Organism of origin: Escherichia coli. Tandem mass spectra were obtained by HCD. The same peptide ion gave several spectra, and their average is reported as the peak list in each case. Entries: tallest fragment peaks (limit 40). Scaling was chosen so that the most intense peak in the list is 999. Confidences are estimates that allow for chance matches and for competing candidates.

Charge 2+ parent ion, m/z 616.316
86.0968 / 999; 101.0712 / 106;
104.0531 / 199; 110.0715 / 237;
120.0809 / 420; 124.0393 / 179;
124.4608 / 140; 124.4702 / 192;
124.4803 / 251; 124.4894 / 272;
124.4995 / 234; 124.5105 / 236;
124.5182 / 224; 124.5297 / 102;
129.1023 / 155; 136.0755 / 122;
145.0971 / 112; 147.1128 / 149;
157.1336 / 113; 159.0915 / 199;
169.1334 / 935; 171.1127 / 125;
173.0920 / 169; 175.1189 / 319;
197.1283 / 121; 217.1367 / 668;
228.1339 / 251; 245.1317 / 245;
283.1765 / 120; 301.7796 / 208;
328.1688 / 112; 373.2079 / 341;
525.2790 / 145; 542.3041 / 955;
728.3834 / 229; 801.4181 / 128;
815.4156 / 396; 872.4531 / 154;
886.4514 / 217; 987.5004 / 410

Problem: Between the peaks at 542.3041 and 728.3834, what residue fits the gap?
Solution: The separation is 186.0793, consistent with tryptophan (W) at residue mass 186.0793.

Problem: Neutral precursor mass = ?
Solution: First m/z − 1.00728, then × 2: 1230.617 Da.

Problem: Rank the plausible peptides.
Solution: LMTASWPGNVR (prob. 0.99)

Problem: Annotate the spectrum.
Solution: 86.0968 [immonium L/I], 542.3041 [y5], 217.1367 [a2], 987.5004 [y9], 815.4156 [y7], 175.1189 [y1], 245.1317 [b2], 728.3834 [y6], 886.4514 [y8], 159.0915 [immonium W], 104.0531 [immonium M], 173.0920 [TA internal], 525.2790 [y5-NH3], 145.0971 [TA-CO internal], 328.1688 [b3-H2O]

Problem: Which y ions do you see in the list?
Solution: y1, y5, y6, y7, y8 and y9.

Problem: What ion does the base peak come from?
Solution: mz=86.0968; ion=immonium L/I; description=the immonium ion of leucine or isoleucine